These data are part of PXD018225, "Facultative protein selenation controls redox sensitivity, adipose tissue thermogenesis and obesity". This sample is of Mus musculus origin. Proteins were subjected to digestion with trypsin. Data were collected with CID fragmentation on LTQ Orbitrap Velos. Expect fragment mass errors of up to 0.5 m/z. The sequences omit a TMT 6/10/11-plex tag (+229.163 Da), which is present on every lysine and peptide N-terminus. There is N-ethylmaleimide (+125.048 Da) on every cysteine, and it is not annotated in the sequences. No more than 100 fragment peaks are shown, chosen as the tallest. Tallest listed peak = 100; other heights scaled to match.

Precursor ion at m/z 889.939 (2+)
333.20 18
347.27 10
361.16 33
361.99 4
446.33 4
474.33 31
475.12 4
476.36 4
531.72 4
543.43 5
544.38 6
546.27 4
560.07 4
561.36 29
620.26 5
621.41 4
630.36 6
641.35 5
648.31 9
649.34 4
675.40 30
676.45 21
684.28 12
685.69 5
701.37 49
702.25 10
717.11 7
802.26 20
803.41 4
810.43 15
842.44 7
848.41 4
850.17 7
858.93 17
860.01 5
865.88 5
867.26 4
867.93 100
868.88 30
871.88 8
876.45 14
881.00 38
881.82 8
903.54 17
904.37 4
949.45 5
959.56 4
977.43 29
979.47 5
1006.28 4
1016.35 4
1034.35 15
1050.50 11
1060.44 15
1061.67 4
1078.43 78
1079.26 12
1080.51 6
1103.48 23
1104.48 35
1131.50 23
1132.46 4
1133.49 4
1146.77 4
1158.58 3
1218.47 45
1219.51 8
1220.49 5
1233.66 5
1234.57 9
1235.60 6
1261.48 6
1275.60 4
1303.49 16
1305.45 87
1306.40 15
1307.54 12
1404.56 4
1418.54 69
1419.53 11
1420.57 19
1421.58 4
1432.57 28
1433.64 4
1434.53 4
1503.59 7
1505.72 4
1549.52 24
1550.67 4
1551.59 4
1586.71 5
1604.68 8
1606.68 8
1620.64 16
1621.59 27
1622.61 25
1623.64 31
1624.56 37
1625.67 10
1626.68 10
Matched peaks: 1305.45 is y11, 1078.43 is b7, 1418.54 is y12, 701.37 is y6, 1218.47 is y10, 881.00 is p-H2O++, 361.16 is b1, 474.33 is b2, 977.43 is b6, 561.36 is b3, 1432.57 is b10, 1131.50 is y9, 802.26 is y7, 333.20 is a1, 903.54 is y8, 1303.49 is b9, 1060.44 is b7-H2O, 1306.40 is y11 isotope, 876.45 is b5, 684.28 is y6-NH3, 1079.26 is b7 isotope, 1419.53 is y12 isotope, 1050.50 is a7, 347.27 is y3, 702.25 is y6 isotope, 648.31 is b4, 1604.68 is b12, 1219.51 is y10 isotope, 1503.59 is b11, 630.36 is b4-H2O, 1586.71 is b12-H2O, 620.26 is a4, 543.43 is b3-H2O, 949.45 is a6, 1275.60 is a9, 848.41 is a5, 446.33 is a2, 1132.46 is y9 isotope, 361.99 is b1 isotope, 1433.64 is b10 isotope, 904.37 is y8 isotope, 649.34 is b4 isotope, 803.41 is y7 isotope
Likeliest peptide: MLSSCTTPQEATR
Est. probability: 0.99
PTMs: only the fixed ones
Elemental formula: C70[13C]4H124N19[15N]O26S2
Protein match: Trifunctional enzyme subunit alpha, mitochondrial (Hadha, Q8BMS1)
Position in protein: 106-118